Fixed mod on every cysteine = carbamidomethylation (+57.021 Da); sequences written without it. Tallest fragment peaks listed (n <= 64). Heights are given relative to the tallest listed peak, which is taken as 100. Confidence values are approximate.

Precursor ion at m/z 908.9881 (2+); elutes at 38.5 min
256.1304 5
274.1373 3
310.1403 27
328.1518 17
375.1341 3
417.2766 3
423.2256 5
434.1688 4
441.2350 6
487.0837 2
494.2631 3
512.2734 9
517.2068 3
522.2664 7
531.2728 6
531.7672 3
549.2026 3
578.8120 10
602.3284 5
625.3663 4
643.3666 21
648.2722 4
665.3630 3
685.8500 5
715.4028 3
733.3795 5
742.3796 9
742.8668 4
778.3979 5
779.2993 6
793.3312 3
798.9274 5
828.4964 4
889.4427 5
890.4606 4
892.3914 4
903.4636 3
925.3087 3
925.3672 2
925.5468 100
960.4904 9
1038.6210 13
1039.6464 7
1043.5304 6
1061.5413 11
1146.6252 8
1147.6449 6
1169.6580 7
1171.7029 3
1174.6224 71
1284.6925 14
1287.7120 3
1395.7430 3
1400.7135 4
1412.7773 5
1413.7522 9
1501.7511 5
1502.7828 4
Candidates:
- ARAENFSLATLPETLAL: 70%
Observed mass: 1815.962 Da
Peak labels:
310.1403 → int(PET-H2O)
328.1518 → int(PET)
417.2766 → y_4
441.2350 → int(TLPE)
512.2734 → int(PETLA)
522.2664 → b_10-H2O^2
531.2728 → b_10^2
578.8120 → b_11-H2O^2
625.3663 → y_6-H2O
643.3666 → y_6
742.3796 → b_14-H2O^2
742.8668 → b_14-NH3^2
798.9274 → b_15-H2O^2
889.4427 → b_8
960.4904 → b_9
1043.5304 → b_10-H2O
1061.5413 → b_10
1146.6252 → a_11
1174.6224 → b_11
1400.7135 → b_13
1501.7511 → b_14

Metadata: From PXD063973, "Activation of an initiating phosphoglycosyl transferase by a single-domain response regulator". The biological source of the sample is Myxococcus xanthus DK 1622. The sample: strain: DK1622 background; material: cells. The enzyme used for digestion was trypsin. Fragmentation was carried out by HCD, with Orbitrap Exploris 480 as the instrument.